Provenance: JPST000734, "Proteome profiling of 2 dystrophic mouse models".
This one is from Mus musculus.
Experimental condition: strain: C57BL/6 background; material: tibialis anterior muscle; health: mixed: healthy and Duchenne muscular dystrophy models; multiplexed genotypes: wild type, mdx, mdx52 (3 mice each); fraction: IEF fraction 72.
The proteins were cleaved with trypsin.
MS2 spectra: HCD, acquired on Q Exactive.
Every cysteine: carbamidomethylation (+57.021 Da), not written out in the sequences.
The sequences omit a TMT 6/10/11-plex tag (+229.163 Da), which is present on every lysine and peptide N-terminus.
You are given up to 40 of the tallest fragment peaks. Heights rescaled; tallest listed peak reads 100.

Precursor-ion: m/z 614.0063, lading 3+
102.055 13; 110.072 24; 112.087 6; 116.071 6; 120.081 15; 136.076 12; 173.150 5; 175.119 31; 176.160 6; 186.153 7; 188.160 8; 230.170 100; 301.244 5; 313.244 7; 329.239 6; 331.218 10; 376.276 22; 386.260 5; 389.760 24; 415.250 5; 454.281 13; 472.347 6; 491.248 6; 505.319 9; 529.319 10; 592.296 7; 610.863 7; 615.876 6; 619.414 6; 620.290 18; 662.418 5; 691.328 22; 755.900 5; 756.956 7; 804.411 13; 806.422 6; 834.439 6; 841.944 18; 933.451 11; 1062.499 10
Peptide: TCEALEEVFKR (almost certain)
Chemical formula: C75[13C]8H136N18[15N]2O24S
Share of listed intensity explained: 61%
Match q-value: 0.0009
From protein: Protein phosphatase 1 regulatory subunit 37 (Ppp1r37, Q8BKR5)
Organism: Mus musculus
Residues whose order the peaks leave open: V8-K10
Assignments:
102.055 13 "immonium E"; 110.072 24 "?"; 112.087 6 "immonium R-NH3"; 116.071 6 "?"; 120.081 15 "immonium F"; 136.076 12 "?"; 173.150 5 "?"; 175.119 31 "y1"; 176.160 6 "?"; 186.153 7 "?"; 188.160 8 "?"; 230.170 100 "whole tag"; 301.244 5 "?"; 313.244 7 "?"; 329.239 6 "?"; 331.218 10 "b1"; 376.276 22 "?"; 386.260 5 "?"; 389.760 24 "y4²⁺"; 415.250 5 "?"; 454.281 13 "y5²⁺"; 472.347 6 "?"; 491.248 6 "b2"; 505.319 9 "?"; 529.319 10 "?"; 592.296 7 "a3"; 610.863 7 "y8²⁺"; 615.876 6 "?"; 619.414 6 "?"; 620.290 18 "b3"; 662.418 5 "y3-NH3"; 691.328 22 "b4"; 755.900 5 "?"; 756.956 7 "?"; 804.411 13 "b5"; 806.422 6 "?"; 834.439 6 "?"; 841.944 18 "?"; 933.451 11 "b6"; 1062.499 10 "b7"